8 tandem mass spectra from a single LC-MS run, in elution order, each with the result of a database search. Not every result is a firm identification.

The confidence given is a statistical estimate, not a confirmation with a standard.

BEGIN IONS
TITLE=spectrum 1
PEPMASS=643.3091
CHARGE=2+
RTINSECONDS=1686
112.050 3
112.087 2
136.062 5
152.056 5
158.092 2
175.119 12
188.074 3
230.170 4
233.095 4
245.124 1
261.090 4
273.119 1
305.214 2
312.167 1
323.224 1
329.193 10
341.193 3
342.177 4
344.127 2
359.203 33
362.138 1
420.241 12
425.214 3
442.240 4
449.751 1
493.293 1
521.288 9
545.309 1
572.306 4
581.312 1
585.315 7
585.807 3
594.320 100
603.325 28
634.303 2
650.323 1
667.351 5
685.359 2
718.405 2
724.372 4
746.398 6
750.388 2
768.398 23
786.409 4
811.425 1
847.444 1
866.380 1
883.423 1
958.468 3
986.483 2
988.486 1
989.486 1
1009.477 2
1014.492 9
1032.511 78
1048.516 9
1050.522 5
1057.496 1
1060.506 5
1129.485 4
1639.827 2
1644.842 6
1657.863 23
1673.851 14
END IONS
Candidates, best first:
1. (+304.21)-DTPQT(+79.97)PSR (confident)
Molecular formula: C44[13C]7H86N13[15N]2O21P
Monoisotopic mass: 1284.6036 Da
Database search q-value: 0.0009
Neutral mass: 1284.604 Da
Assigned peaks: 112.087 [immonium R-NH3]; 158.092 [y(1)-NH3]; 175.119 [y(1)]; 245.124 [y(2)-NH3]; 305.214 [tag ion]; 341.193 [y(3)-H2O]; 342.177 [y(3)-NH3]; 359.203 [y(3)]; 420.241 [b(1)]; 442.240 [y(4)-H3PO4]; 493.293 [a(2)]; 521.288 [b(2)]; 594.320 [precursor-H3PO4²⁺]; 634.303 [precursor-H2O²⁺]; 667.351 [y(6)-H3PO4]; 718.405 [a(4)]; 746.398 [b(4)]; 768.398 [y(7)-H3PO4]; 866.380 [y(7)]

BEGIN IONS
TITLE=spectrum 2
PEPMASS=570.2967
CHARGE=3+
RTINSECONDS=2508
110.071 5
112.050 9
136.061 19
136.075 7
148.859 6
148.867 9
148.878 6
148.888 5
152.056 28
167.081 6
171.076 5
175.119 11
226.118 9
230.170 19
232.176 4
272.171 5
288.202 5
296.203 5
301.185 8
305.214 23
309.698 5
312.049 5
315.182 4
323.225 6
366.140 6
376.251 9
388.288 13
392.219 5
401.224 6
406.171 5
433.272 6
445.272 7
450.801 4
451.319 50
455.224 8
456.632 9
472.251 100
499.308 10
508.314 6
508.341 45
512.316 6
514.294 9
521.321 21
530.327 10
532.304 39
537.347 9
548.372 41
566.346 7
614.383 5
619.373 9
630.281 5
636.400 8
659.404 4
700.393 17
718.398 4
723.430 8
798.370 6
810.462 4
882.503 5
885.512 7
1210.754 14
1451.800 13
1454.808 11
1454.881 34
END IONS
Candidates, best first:
1. (+304.21)-ASS(+79.97)PATSSQGK(+304.21) (possible)
2. (+304.21)-AS(+79.97)SPATSSQGK(+304.21) (possible)
Neutral mass: 1707.868 Da
Assigned peaks for the first candidate: 305.214 [tag ion]; 376.251 [b(1)]; 445.272 [b(2)-H2O]; 451.319 [y(1)]; 508.341 [y(2)]; 532.304 [b(3)-H3PO4]; 619.373 [y(3)-NH3]; 630.281 [b(3)]; 636.400 [y(3)]; 700.393 [b(5)-H3PO4]; 723.430 [y(4)]; 798.370 [b(5)]; 810.462 [y(5)]

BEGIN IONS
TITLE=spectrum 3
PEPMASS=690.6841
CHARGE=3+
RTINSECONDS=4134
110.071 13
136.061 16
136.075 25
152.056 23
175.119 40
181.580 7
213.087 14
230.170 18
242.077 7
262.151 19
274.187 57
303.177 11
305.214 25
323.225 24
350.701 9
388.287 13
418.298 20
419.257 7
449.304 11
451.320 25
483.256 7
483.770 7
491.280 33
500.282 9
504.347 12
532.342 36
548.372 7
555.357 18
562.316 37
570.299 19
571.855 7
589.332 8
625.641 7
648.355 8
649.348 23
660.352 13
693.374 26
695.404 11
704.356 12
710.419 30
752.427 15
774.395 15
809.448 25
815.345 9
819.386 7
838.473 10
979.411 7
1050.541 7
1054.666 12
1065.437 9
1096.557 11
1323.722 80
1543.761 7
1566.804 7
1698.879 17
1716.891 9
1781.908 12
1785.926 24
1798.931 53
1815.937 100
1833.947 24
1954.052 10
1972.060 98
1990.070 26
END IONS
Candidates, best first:
1. (+304.21)-TSSS(+79.97)PLSC(+57.02)RPLPEVR (possible)
2. (+304.21)-TSS(+79.97)SPLSC(+57.02)RPLPEVR (unlikely)
3. (+304.21)-TS(+79.97)SSPLSC(+57.02)RPLPEVR (unlikely)
4. (+304.21)-T(+79.97)SSSPLSC(+57.02)RPLPEVR (unlikely)
Neutral mass: 2069.030 Da
Assigned peaks for the first candidate: 175.119 [y(1)]; 274.187 [y(2)]; 305.214 [tag ion]; 483.256 [y(4)-NH3]; 500.282 [y(4)]; 562.316 [b(3)-H2O]; 649.348 [b(4)-H3PO4]; 710.419 [y(6)]; 1096.557 [y(9)-NH3]; 1323.722 [y(11)]; 1566.804 [y(14)-H3PO4]; 1698.879 [b(13)-H3PO4]

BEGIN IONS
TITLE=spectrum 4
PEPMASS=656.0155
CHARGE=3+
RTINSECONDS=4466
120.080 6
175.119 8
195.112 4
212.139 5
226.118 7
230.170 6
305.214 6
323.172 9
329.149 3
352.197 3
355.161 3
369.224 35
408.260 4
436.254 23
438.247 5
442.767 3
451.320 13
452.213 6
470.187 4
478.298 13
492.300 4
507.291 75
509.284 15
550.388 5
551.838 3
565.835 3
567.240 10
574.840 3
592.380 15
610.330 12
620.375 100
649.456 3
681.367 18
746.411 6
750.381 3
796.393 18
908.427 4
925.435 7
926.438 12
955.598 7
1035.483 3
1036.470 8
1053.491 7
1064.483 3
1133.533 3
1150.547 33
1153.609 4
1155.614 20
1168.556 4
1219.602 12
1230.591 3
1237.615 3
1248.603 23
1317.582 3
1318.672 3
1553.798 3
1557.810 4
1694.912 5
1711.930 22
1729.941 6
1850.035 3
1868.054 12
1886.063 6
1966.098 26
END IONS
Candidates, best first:
1. (+304.21)-SRES(+79.97)LNMDVVK(+304.21) (likely)
2. (+304.21)-S(+79.97)RESLNMDVVK(+304.21) (unlikely)
Neutral mass: 1965.025 Da
Assigned peaks for the first candidate: 305.214 [tag ion]; 451.320 [y(1)]; 550.388 [y(2)]; 649.456 [y(3)]; 746.411 [b(4)-H3PO4]; 1053.491 [b(6)-H2O]; 1219.602 [b(8)-H3PO4]; 1317.582 [b(8)]; 1318.672 [b(9)-H3PO4]

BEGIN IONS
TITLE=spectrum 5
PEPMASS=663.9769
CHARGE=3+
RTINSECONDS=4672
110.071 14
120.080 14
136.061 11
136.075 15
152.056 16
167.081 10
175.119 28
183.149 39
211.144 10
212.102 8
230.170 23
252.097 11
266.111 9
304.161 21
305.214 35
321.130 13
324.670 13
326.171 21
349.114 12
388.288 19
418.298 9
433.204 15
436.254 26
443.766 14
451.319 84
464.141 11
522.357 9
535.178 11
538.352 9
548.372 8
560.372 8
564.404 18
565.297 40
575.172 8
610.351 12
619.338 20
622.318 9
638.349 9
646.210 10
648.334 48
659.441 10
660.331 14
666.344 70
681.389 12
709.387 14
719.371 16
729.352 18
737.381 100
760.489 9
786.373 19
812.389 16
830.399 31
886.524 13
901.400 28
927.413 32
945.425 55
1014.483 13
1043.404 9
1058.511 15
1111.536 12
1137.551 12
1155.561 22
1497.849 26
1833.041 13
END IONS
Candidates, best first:
1. (+304.21)-METAPIDTS(+79.97)NIEER (probable)
Molecular formula: C73[13C]7H134N19[15N]2O33PS
Monoisotopic mass: 1988.9087 Da
Neutral mass: 1988.909 Da
Assigned peaks: 175.119 [y(1)]; 183.149 [internal PI-CO]; 211.144 [internal PI]; 304.161 [y(2)]; 305.214 [tag ion]; 326.171 [internal PID]; 433.204 [y(3)]; 436.254 [b(1)]; 565.297 [b(2)]; 638.349 [a(3)]; 648.334 [b(3)-H2O]; 660.331 [y(5)]; 666.344 [b(3)]; 709.387 [a(4)]; 719.371 [b(4)-H2O]; 729.352 [y(6)-H3PO4]; 737.381 [b(4)]; 830.399 [y(7)-H3PO4]; 945.425 [y(8)-H3PO4]; 1043.404 [y(8)]; 1058.511 [y(9)-H3PO4]; 1155.561 [y(10)-H3PO4]

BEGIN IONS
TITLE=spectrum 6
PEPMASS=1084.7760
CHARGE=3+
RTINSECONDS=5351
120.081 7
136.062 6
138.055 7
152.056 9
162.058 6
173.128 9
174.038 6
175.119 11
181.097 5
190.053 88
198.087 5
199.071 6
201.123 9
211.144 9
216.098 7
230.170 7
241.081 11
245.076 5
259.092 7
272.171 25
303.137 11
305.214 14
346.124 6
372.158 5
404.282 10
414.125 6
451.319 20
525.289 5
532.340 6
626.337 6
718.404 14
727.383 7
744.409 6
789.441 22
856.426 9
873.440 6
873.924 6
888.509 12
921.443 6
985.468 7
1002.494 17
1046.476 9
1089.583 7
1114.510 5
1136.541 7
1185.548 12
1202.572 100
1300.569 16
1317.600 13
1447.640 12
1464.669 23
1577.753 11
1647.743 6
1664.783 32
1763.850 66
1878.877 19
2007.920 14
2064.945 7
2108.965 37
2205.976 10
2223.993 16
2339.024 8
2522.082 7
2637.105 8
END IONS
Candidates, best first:
1. (+42.01)-M(+15.99)LS(+79.97)QDSNDDTEDVSLFDAEEETTNRPR (likely)
2. (+42.01)-M(+15.99)LSQDS(+79.97)NDDTEDVSLFDAEEETTNRPR (unlikely)
Neutral mass: 3251.306 Da
Assigned peaks for the first candidate: 120.081 [immonium F]; 162.058 [a(1)]; 173.128 [internal SL-CO]; 175.119 [y(1)]; 190.053 [b(1)]; 198.087 [internal TN-H2O]; 201.123 [internal SL]; 216.098 [internal TN]; 241.081 [internal EE-H2O]; 245.076 [internal ED]; 259.092 [internal EE]; 272.171 [y(2)]; 303.137 [b(2)]; 346.124 [internal DTE]; 372.158 [b(3)-H3PO4]; 525.289 [y(4)-NH3]; 626.337 [y(5)-NH3]; 727.383 [y(6)-NH3]; 744.409 [y(6)]; 856.426 [y(7)-NH3]; 873.924 [y(15)-NH3²⁺]; 985.468 [y(8)-NH3]; 1002.494 [y(8)]; 1046.476 [y(18)-NH3²⁺]; 1114.510 [y(9)-NH3]; 1185.548 [y(10)-NH3]; 1202.572 [y(10)]; 1300.569 [y(11)-NH3]; 1317.600 [y(11)]; 1447.640 [y(12)-NH3]; 1464.669 [y(12)]; 1577.753 [y(13)]; 1647.743 [y(14)-NH3]; 1664.783 [y(14)]; 1763.850 [y(15)]; 1878.877 [y(16)]; 2007.920 [y(17)]; 2108.965 [y(18)]; 2205.976 [y(19)-H2O]; 2223.993 [y(19)]; 2339.024 [y(20)]; 2522.082 [y(22)-H2O]; 2637.105 [y(23)-H2O]

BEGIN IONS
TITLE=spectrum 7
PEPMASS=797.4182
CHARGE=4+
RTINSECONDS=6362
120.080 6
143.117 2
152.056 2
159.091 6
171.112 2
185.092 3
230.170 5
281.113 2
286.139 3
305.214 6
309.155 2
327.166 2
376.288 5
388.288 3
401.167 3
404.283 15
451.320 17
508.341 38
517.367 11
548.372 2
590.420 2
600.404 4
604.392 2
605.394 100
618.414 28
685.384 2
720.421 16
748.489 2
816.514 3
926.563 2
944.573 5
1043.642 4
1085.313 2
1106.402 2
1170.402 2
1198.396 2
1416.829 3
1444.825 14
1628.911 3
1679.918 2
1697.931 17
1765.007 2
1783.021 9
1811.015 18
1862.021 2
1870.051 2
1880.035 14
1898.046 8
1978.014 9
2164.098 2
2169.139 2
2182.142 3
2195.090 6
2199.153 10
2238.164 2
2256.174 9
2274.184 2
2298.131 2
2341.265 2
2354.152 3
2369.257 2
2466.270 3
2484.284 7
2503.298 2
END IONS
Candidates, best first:
1. (+304.21)-VLTPTQVMNRPSS(+79.97)ISWDGLDPGK(+304.21) (likely)
2. (+304.21)-VLTPTQVMNRPSSIS(+79.97)WDGLDPGK(+304.21) (unlikely)
3. (+304.21)-VLTPTQVMNRPS(+79.97)SISWDGLDPGK(+304.21) (unlikely)
Neutral mass: 3185.644 Da
Assigned peaks for the first candidate: 143.117 [internal GL-CO]; 159.091 [immonium W]; 171.112 [internal GL]; 185.092 [internal PS]; 286.139 [internal DGL]; 305.214 [tag ion]; 309.155 [internal PTQ-H2O]; 327.166 [internal PTQ]; 376.288 [a(1)]; 401.167 [internal DGLD]; 404.283 [b(1)]; 451.320 [y(1)]; 508.341 [y(2)]; 517.367 [b(2)]; 590.420 [a(3)]; 600.404 [b(3)-H2O]; 605.394 [y(3)]; 618.414 [b(3)]; 720.421 [y(4)]; 816.514 [b(5)]; 926.563 [b(6)-H2O]; 944.573 [b(6)]; 1043.642 [b(7)]; 1416.829 [a(10)]; 1444.825 [b(10)]; 1628.911 [b(12)]; 1697.931 [b(13)-H3PO4]; 1811.015 [b(14)-H3PO4]; 1898.046 [b(15)-H3PO4]; 1978.014 [b(15)-H2O]; 2164.098 [b(16)-H2O]; 2199.153 [b(17)-H3PO4]; 2256.174 [b(18)-H3PO4]; 2354.152 [b(18)]; 2369.257 [b(19)-H3PO4]; 2484.284 [b(20)-H3PO4]

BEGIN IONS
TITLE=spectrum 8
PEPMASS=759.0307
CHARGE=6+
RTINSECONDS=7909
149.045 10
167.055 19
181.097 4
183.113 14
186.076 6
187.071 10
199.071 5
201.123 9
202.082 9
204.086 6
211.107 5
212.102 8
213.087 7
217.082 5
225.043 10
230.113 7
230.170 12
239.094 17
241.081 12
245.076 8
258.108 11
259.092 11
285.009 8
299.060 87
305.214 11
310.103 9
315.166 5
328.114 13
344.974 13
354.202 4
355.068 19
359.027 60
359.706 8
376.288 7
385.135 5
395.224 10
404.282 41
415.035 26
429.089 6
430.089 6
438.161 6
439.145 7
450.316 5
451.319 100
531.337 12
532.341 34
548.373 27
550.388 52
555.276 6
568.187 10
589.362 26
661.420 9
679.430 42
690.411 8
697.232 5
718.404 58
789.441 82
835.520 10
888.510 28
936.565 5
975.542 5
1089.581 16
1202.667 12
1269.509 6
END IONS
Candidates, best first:
1. (+304.21)-VQGEAVSNIQENTQT(+79.97)PTVQEESEEEEVDETGVEVK(+304.21) (possible)
2. (+304.21)-VQGEAVSNIQENTQTPTVQEES(+79.97)EEEEVDETGVEVK(+304.21) (unlikely)
3. (+304.21)-VQGEAVSNIQENT(+79.97)QTPTVQEESEEEEVDETGVEVK(+304.21) (unlikely)
4. (+304.21)-VQGEAVSNIQENTQTPT(+79.97)VQEESEEEEVDETGVEVK(+304.21) (unlikely)
Neutral mass: 4548.141 Da
Assigned peaks for the first candidate: 183.113 [internal TV-H2O]; 187.071 [internal GE]; 199.071 [internal ES-H2O]; 201.123 [internal TV]; 202.082 [internal SN]; 212.102 [internal TQ-H2O]; 217.082 [internal ES]; 230.113 [internal TQ]; 241.081 [internal EE-H2O]; 245.076 [internal DE]; 258.108 [internal QE]; 259.092 [internal EE]; 305.214 [tag ion]; 315.166 [internal SNI]; 376.288 [a(1)]; 404.282 [b(1)]; 451.319 [y(1)]; 532.341 [b(2)]; 550.388 [y(2)]; 555.276 [internal PTVQE]; 589.362 [b(3)]; 661.420 [y(3)-H2O]; 679.430 [y(3)]; 690.411 [a(4)]; 718.404 [b(4)]; 789.441 [b(5)]; 835.520 [y(5)]; 888.510 [b(6)]; 936.565 [y(6)]; 975.542 [b(7)]; 1089.581 [b(8)]; 1202.667 [b(9)]

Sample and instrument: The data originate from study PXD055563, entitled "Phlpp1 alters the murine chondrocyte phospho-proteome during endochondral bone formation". The analysed material came from Mus musculus. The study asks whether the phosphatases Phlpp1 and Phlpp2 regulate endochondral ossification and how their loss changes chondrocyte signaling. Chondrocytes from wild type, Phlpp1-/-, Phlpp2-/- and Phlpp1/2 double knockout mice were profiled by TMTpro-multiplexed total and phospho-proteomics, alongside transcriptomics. The sample: material: chondrocytes; extract: phosphopeptide enriched (Fe-NTA); fraction: 07. Proteolytic enzyme: trypsin. Note that the instrument was Orbitrap Fusion Lumos.